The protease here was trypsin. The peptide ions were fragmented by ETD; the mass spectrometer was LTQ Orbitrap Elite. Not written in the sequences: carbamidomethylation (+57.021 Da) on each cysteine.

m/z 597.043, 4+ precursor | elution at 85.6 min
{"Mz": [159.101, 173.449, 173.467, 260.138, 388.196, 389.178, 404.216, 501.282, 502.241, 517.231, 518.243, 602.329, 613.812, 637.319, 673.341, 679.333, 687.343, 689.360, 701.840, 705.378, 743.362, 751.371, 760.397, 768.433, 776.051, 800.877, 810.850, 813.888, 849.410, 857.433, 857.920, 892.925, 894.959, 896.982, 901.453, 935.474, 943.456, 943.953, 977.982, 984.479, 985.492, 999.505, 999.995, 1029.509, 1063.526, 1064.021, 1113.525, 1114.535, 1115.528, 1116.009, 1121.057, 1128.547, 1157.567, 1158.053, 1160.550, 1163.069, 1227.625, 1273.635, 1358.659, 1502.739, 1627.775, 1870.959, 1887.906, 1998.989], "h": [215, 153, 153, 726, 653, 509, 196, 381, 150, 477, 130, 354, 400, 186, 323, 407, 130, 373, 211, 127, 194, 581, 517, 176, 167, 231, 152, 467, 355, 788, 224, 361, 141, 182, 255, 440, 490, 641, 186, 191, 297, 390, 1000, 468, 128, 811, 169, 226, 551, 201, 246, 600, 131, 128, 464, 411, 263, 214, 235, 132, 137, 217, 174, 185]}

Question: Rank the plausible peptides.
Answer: ENQQRIDQMLESHASTIQEK
Match confidence: 99%

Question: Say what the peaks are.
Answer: z2 260.138 | z3 388.196 | c3 389.178 | y3 404.216 | z4 501.282 | z5 602.329 | z11++ 613.812 | c10++ 637.319 | c5 673.341 | z12++ 679.333 | z6 689.360 | c11++ 701.840 | y6 705.378 | z13++ 743.362 | z7 760.397 | z14++ 800.877 | c13++ 813.888 | c14++ 849.410 | c15++ 892.925 | c7 901.453 | z16++ 935.474 | c16++ 943.456 | c16++ M+1 943.953 | z9 984.479 | z9+H 985.492 | z17++ 999.505 | c17++ 999.995 | c8 1029.509 | z18++ 1063.526 | c18++ 1064.021 | z10 1113.525 | z10+H 1114.535 | c19++ 1128.547 | c9 1160.550 | z11+H 1227.625 | c10 1273.635 | z12+H 1358.659 | c17 1998.989